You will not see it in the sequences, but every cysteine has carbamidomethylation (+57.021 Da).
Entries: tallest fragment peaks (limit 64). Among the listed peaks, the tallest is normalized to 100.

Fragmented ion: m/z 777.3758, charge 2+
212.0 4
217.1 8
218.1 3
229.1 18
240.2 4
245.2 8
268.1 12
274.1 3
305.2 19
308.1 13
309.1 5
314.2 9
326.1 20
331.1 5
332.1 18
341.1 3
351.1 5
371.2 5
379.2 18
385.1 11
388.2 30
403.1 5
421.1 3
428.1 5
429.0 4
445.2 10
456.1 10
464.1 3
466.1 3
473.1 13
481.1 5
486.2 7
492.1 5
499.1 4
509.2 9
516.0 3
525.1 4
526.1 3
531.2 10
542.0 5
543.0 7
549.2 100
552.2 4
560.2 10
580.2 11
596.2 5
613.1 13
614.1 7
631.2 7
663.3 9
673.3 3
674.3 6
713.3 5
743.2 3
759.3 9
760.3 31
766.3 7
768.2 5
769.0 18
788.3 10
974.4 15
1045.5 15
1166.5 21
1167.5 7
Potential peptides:
#1 [Gln->pyro-Glu]-QRGALAGENGNDNVR, probability 99%
Modifications: cyclisation to pyroglutamate on the N-terminus | Chemical formula: C61H100N24O24 | Theoretical neutral mass: 1552.7342 Da | Mass error: +1.8 ppm | Explained intensity: 30% | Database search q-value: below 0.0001 | Taxon: Bacillus subtilis | Residues whose order the peaks leave open: Q1-R2, G3-L5, G7-E8, G10-D12, V14-R15
Explained peaks: 240.2: a2, 268.1: b2, 274.1: y2, 308.1: b3-NH3, 371.2: y3-NH3, 379.2: b4-NH3, 388.2: y3, 486.2: y4-NH3, 492.1: b5-NH3, 509.2: b5, 580.2: b6 or y11^2, 674.3: y6, 766.3: b8, 788.3: y7, 974.4: y9, 1045.5: y10, 1166.5: b12, 1167.5: b12+i

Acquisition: Sampled organism(s): Bacillus subtilis subsp. subtilis NCIB 3610 = ATCC 6051 = DSM 10. Conditions of this sample: strain: NCIB 3610; material: pellicle biofilm cells; time: 28 h. The digest was prepared with trypsin. The data were collected using HCD fragmentation. Expect fragment mass errors of up to 0.5 m/z.